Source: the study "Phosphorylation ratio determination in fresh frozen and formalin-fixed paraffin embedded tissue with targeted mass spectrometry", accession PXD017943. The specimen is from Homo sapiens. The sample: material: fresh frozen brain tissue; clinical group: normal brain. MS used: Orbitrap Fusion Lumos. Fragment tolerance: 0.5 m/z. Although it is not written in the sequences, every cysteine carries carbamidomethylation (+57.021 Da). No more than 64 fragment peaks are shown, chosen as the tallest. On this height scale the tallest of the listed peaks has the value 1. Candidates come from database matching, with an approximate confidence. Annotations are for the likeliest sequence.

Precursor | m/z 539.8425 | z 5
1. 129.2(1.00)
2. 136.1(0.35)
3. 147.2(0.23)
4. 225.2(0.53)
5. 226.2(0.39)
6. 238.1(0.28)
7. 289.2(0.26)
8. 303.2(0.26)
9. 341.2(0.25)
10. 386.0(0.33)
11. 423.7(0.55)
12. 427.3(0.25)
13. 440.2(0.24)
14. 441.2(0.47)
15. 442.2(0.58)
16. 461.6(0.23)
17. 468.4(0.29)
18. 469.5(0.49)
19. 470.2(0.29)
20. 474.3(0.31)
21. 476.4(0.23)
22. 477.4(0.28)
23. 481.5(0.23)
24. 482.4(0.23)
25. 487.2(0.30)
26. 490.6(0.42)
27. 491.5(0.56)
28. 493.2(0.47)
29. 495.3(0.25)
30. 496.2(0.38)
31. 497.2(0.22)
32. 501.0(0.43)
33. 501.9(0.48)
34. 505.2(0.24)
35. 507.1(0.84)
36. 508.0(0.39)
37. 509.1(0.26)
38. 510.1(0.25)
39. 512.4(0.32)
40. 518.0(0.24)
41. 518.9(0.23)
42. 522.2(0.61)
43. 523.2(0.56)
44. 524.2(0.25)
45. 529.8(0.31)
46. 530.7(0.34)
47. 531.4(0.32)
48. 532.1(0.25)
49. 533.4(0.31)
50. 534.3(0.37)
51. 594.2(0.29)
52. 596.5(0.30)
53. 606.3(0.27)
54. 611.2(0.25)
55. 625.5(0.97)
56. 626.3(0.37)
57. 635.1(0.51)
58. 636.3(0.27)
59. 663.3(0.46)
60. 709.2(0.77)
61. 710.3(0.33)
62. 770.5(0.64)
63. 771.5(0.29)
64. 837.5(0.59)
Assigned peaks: 147.2 y1, 770.5 y7, 635.1 y11(2+), 423.7 y11(3+), 596.5 y15(3+), 663.3 y17(3+), 225.2 b2, 507.1 b4, 594.2 b5, 709.2 b6, 129.2 y1-18, 496.2 b5-98, 611.2 b6-98, 710.3 b6 M+1, 771.5 y7 M+1
Best candidate: SHS(ph)DSDLSDHHEPICKPGLELNK (low); alternatively SHSDS(ph)DLSDHHEPICKPGLELNK (very low); alternatively S(ph)HSDSDLSDHHEPICKPGLELNK (very low); alternatively SHSDSDLS(ph)DHHEPICKPGLELNK (very low)
From protein: Protein phosphatase Slingshot homolog 2 (SSH2, Q76I76)
Neutral mass: 2694.176 Da